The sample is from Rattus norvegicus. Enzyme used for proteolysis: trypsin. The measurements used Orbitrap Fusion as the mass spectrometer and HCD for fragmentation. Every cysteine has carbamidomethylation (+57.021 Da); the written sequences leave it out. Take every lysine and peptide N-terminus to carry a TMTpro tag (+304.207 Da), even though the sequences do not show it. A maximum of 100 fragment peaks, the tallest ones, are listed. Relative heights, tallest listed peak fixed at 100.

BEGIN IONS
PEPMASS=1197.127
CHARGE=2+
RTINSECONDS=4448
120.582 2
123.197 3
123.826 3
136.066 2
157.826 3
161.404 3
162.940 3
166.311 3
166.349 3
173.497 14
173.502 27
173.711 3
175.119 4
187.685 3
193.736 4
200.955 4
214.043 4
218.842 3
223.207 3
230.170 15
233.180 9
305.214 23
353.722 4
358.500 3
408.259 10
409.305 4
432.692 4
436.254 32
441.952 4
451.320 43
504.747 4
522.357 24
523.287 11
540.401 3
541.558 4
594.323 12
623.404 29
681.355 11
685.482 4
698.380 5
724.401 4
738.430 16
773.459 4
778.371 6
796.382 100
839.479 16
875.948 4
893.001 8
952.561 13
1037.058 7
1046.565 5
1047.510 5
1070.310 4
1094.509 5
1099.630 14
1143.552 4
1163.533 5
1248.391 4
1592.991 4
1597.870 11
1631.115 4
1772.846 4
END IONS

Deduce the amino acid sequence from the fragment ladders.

The precursor, m/z 1197.127 with charge state 2+, has neutral mass 2392.239 Da.

y series (read from the C-terminus; start 19.018, water plus a proton):
y1 451.320: +432.302 = K(+304.21)
y2 522.357: +71.037 = A
y3 623.404: +101.047 = T
y4 738.430: +115.026 = D
y5 839.479: +101.049 = T
y6 952.561: +113.082 = L/I
y7 1099.630: +147.069 = F
y 1597.870: +498.240 = unidentified residues
MH+ exceeds the last y ion by 795.38, corresponding to unidentified residues

The b series goes from the N-terminus, and its starting value is a proton (1.007):
b1 436.254: +435.247 = M with the terminal +304.21
b2 523.287: +87.033 = S
b3 594.323: +71.036 = A
b4 681.355: +87.032 = S
b5 796.382: +115.027 = D
b 1094.509: +298.127 = unidentified residues

Given the precursor mass, the b ion at 1094.509 and the y ion at 1099.630 break bonds that are 200.11 apart: a mass that would fit L/I + S, or T + V

Reading, N- to C-terminus: MSASD<298.127><200.11>FLTDTAK (unresolved stretches are given as masses). L is written for L/I.

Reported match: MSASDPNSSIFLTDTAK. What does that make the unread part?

298.127 Da is PNS, whose residues add up to 298.128.
200.11 Da is SI, whose residues add up to 200.116.
The peptide's calculated mass is 2392.244 Da.

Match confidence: almost certain
Explained peaks: b5 796.382, y1 451.320, b1 436.254, y3 623.404, y2 522.357, cleaved tag 305.214, y5 839.479, y4 738.430, y7 1099.630, y6 952.561, b3 594.323, b2 523.287, b4 681.355, y12 1597.870, a1 408.259, b5-H2O 778.371, b8 1094.509, b9-H2O 1163.533